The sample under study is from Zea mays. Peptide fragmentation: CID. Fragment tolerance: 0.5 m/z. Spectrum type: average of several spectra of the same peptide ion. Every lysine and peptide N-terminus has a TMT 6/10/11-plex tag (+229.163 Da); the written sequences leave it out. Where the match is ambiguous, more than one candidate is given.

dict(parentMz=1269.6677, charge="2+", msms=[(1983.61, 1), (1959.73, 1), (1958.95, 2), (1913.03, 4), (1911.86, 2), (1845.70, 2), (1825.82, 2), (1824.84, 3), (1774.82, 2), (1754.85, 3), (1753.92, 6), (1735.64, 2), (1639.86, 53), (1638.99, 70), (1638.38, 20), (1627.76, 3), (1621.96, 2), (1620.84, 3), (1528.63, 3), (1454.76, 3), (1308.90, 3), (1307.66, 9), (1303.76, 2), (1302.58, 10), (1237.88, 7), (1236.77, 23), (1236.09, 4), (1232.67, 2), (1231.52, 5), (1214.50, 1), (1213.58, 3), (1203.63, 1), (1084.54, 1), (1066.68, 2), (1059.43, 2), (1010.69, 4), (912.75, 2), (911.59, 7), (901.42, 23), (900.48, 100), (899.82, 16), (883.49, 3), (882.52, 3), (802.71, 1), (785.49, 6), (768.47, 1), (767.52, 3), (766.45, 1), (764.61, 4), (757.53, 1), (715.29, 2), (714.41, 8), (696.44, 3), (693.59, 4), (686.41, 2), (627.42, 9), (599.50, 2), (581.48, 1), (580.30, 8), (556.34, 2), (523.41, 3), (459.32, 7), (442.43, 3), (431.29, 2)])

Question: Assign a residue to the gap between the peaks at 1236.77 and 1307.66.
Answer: The two peaks differ by 70.89; this matches alanine (A), residue mass 71.04.

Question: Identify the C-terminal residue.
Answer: That is lysine (K).

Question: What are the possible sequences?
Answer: DNPASADPSFAPEVFALGFK
Probability correct: 99%

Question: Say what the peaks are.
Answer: a2 431.29, b2 459.32, y2 523.41, b3 556.34, y3 580.30, y3 13C 581.48, a4 599.50, b4 627.42, a5 686.41, y4 693.59, b5-H2O 696.44, b5 714.41, b5 13C 715.29, y5 764.61, b6-H2O 767.52, b6 785.49, b7-H2O 882.52, b7 900.48, b7 13C 901.42, y6 911.59, y6 13C 912.75, y7 1010.69, b9 1084.54, b10-H2O 1213.58, b10-H2O 13C 1214.50, b10 1231.52, b10 13C 1232.67, y9 1236.77, y9 13C 1237.88, b11 1302.58, b11 13C 1303.76, y10 1307.66, y11 1454.76, b13 1528.63, b14 1627.76, y13 1638.99, y13 13C 1639.86, y14 1753.92, y14 13C 1754.85, b15 1774.82, b17 1958.95

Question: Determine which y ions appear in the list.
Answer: y2, y3, y4, y5, y6, y7, y9, y10, y11, y13 and y14.